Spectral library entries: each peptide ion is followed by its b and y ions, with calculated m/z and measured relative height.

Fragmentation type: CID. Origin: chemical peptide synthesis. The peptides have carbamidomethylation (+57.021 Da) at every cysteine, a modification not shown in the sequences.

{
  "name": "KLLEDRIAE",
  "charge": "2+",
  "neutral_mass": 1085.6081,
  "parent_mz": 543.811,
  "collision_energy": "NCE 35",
  "mz_array": [219.098,242.186,242.660,355.270,378.224,423.222,434.766,470.285,479.764,484.313,488.283,599.340,603.310,732.352,755.441,845.436,868.525,939.562,958.520],
  "intensity_array": [4,9,1,7,8,1,13,59,12,9,27,10,29,38,3,100,5,3,73],
  "ann": ["y_2","b_2","b_4^2+","b_3","b_6^2+","y_7^2+","b_7^2+","b_8^2+","y_8^2+","b_4","y_4","b_5","y_5","y_6","b_6","y_7","b_7","b_8","y_8"]
}

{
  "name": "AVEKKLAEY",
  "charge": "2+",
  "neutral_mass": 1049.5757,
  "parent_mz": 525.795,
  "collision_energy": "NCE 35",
  "mz_array": [171.113,182.081,300.155,311.124,335.218,370.737,376.221,382.161,428.250,435.258,440.742,490.277,495.245,556.345,623.340,669.429,740.466,751.435,869.509,880.477],
  "intensity_array": [31,29,10,10,1,4,7,7,4,57,69,46,11,11,43,29,50,76,33,100],
  "ann": ["b_2","y_1","b_3","y_2","b_6^2+","b_7^2+","y_6^2+","y_3","b_4","b_8^2+","y_7^2+","y_8^2+","y_4","b_5","y_5","b_6","b_7","y_6","b_8","y_7"]
}

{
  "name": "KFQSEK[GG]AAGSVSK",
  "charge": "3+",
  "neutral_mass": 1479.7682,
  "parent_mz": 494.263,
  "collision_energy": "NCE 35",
  "mz_array": [147.113,234.145,274.656,276.171,310.174,333.213,404.229,420.245,431.725,467.243,477.267,502.762,531.272,539.280,548.304,574.788,603.310,619.341,620.304,624.323,667.839,676.844,861.479,862.442,1077.553],
  "intensity_array": [1,5,1,10,2,3,27,9,64,37,91,5,7,29,94,6,18,79,100,9,11,30,2,3,1],
  "ann": ["y_1","y_2","y_6^2+","b_2","y_7^2+","y_3","b_3","y_4","b_6^2+","b_7^2+","y_5","b_8^2+","b_9^2+","y_10^2+","y_6","b_10^2+","y_11^2+","y_7","b_5","b_11^2+","b_12^2+","y_12^2+","y_8","b_6","y_10"]
}

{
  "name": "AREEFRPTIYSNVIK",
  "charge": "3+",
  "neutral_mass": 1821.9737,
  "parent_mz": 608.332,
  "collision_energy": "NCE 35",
  "mz_array": [228.146,260.197,357.188,395.204,469.271,473.308,486.231,494.254,550.796,560.340,595.848,632.328,633.299,669.382,675.844,723.404,732.865,733.904,782.399,789.400,798.425,836.488,838.941,1034.588],
  "intensity_array": [2,6,3,10,2,1,26,2,10,3,4,9,4,28,5,6,72,78,100,6,7,2,60,8],
  "ann": ["b_2","y_2","b_3","b_6^2+","y_8^2+","y_4","b_4","b_8^2+","b_9^2+","y_5","y_10^2+","b_10^2+","b_5","y_11^2+","b_11^2+","y_6","b_12^2+","y_12^2+","b_13^2+","b_6","y_13^2+","y_7","b_14^2+","y_9"]
}

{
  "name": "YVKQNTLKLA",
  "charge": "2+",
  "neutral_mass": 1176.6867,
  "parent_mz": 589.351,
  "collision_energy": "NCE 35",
  "mz_array": [203.139,263.139,331.234,391.234,444.318,458.285,488.285,507.819,519.293,545.366,633.336,659.409,734.383,787.467,847.467,915.562,975.562],
  "intensity_array": [5,8,9,2,3,32,14,5,5,100,2,5,3,8,23,18,13],
  "ann": ["y_2","b_2","y_3","b_3","y_4","y_8^2+","b_8^2+","y_9^2+","b_4","y_5","b_5","y_6","b_6","y_7","b_7","y_8","b_8"]
}

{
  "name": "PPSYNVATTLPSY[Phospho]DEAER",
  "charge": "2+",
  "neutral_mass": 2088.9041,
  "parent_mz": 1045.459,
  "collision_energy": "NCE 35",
  "mz_array": [375.199,445.208,504.241,559.251,580.237,619.268,630.761,658.320,681.285,716.803,729.357,766.337,823.359,830.404,862.298,904.891,931.452,948.407,949.330,996.933,1141.589,1159.467,1228.621,1260.514,1361.562,1432.599,1471.651,1531.668,1586.677,1645.711,1715.720,1786.757,1895.806,1915.800],
  "intensity_array": [6,8,29,14,1,8,13,34,2,5,20,3,3,13,7,2,21,28,24,100,14,38,4,32,36,39,1,7,14,7,2,1,2,3],
  "ann": ["y_3","b_4","y_4","b_5","y_9^2+","y_5","y_10^2+","b_6","y_11^2+","y_12^2+","b_7","y_13^2+","y_14^2+","b_8","y_6","y_15^2+","b_9","y_16^2+","y_7","y_17^2+","b_11","y_9","b_12","y_10","y_11","y_12","b_13","y_13","b_14","y_14","b_15","b_16","y_16","b_17"]
}